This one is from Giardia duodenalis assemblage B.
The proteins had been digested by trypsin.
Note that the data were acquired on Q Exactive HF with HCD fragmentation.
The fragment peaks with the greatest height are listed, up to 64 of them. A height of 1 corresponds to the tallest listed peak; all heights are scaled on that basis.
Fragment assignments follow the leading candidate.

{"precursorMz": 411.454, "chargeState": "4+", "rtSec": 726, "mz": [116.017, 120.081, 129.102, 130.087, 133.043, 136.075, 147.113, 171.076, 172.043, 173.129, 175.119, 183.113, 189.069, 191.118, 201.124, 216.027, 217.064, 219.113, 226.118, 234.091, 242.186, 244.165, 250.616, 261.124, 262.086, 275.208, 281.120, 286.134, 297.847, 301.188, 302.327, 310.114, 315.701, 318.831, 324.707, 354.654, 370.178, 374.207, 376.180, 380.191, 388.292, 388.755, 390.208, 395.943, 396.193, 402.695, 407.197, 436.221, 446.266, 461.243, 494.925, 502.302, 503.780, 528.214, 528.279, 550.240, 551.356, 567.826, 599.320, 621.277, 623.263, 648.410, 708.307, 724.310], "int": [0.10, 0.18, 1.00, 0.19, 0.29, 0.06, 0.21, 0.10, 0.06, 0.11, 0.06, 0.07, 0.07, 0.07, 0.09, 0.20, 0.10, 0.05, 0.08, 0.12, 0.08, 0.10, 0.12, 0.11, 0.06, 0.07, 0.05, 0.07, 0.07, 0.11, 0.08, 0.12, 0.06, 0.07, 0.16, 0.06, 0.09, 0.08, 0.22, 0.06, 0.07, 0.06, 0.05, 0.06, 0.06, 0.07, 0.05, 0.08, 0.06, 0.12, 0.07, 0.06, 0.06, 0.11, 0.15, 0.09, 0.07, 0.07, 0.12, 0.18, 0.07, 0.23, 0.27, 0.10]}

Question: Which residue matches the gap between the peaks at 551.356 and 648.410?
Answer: Between the peaks lies a gap of 97.054, matching proline (P), for which the residue mass is 97.053.

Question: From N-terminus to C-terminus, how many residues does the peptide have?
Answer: 13 amino acid residues.

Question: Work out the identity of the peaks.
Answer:
| m/z | ion |
|---|---|
| 129.102 | y1-H2O+ |
| 130.087 | y1-NH3+ |
| 133.043 | a1+ |
| 136.075 | imm. Y |
| 147.113 | y1+ |
| 234.091 | a2+ |
| 262.086 | b2+ |
| 275.208 | y2+ |
| 297.847 | y7+++ |
| 324.707 | y5++ |
| 374.207 | int PYL |
| 388.292 | y3+ |
| 388.755 | y6++ |
| 407.197 | prec-NH3++++ |
| 446.266 | y7++ |
| 461.243 | y11+++ |
| 494.925 | y12+++ |
| 502.302 | int KPYL |
| 503.780 | y8++ |
| 551.356 | y4+ |
| 567.826 | y9++ |
| 648.410 | y5+ |

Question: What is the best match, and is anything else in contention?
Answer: {"C(+57.02)TSC(+57.02)KDDKPYLKK": "very high, 99%"}